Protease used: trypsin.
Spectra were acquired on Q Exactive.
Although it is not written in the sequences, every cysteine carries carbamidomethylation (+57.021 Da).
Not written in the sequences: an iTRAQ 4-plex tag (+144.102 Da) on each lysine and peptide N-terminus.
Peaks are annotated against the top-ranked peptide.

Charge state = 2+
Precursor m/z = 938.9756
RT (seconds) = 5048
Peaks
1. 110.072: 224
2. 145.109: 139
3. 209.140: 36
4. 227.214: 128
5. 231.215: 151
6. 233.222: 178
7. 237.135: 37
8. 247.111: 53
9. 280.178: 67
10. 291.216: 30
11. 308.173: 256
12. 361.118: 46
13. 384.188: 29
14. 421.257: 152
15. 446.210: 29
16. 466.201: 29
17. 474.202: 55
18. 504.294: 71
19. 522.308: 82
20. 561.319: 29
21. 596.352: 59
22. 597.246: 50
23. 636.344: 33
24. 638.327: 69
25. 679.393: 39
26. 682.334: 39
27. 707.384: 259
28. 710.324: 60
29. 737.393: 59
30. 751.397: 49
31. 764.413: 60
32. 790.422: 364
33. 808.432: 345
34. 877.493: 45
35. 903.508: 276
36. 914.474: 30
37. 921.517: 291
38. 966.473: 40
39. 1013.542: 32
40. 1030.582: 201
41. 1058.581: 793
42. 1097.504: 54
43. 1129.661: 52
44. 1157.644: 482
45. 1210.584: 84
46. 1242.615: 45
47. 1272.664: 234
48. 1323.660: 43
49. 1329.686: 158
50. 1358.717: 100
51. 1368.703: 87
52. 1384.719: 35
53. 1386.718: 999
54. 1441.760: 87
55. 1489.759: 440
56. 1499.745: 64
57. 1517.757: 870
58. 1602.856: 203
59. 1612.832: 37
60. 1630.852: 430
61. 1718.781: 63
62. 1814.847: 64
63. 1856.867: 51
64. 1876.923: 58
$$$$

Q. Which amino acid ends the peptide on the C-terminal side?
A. Proline (P)

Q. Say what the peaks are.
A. {"247.111": "y2 +MP", "308.173": "b1 +Y", "421.257": "b2 +I", "522.308": "b3 +T", "707.384": "b5 +GQ", "808.432": "b6 +T", "921.517": "b7 +L", "1058.581": "b8 +H", "1157.644": "b9 +V", "1272.664": "b10 +N(+0.98)", "1329.686": "b11 +G", "1386.718": "b12 +G", "1517.757": "b13 +M", "1630.852": "b14 +L", "504.294": "b3-H2O", "561.319": "b4-H2O", "790.422": "b6-H2O", "903.508": "b7-H2O", "1368.703": "b12-H2O", "1499.745": "b13-H2O", "1612.832": "b14-H2O", "280.178": "a1", "679.393": "a5", "1030.582": "a8", "1358.717": "a12", "1489.759": "a13", "209.140": "internal HV-CO", "237.135": "internal HV", "361.118": "internal N(+0.98)GGM", "110.072": "H immonium", "145.109": "intact tag"}

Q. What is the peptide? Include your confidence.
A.
* YITGQTLHVN(+0.98)GGMLMP - 95%

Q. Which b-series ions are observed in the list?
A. b1, b2, b3, b5, b6, b7, b8, b9, b10, b11, b12, b13 and b14.

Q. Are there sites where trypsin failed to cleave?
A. No.

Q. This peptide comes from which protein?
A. 3-oxoacyl-[acyl-carrier-protein] reductase (fabG, A0A4T9VSS8), residues 233 to 248.